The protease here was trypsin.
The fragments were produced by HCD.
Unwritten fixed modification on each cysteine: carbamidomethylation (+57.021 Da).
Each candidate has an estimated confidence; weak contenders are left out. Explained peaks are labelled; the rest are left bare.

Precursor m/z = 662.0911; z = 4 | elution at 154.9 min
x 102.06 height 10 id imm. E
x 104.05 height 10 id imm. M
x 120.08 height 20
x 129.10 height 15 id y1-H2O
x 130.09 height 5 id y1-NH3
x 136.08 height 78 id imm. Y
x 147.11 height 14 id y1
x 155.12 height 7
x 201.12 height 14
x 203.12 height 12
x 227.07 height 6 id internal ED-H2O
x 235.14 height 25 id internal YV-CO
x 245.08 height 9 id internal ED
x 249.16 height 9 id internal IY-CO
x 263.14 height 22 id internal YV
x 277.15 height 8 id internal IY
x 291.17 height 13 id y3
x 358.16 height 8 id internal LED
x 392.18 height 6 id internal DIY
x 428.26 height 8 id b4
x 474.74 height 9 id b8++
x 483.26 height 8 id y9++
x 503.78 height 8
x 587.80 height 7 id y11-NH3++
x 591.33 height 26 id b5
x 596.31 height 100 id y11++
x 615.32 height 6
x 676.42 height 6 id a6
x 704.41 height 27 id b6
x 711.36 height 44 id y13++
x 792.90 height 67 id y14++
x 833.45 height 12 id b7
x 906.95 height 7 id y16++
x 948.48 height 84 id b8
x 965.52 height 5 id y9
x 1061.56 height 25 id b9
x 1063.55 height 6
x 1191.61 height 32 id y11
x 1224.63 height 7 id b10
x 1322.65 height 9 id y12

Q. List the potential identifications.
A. GRTIYLEDIYVMPEYRGQGIGSK (prob. 99%)

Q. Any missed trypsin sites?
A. Uncut after R2 and R16; total 2.

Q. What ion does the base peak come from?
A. It is y11++ at m/z 596.31: the last 11 residues (PEYRGQGIGSK), charge 2+.

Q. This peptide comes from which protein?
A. Thialysine N-epsilon-acetyltransferase (SAT2, Q96F10), residues 86 to 108.

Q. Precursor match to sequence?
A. The error is +1.3 ppm relative to the theoretical m/z of 662.0903.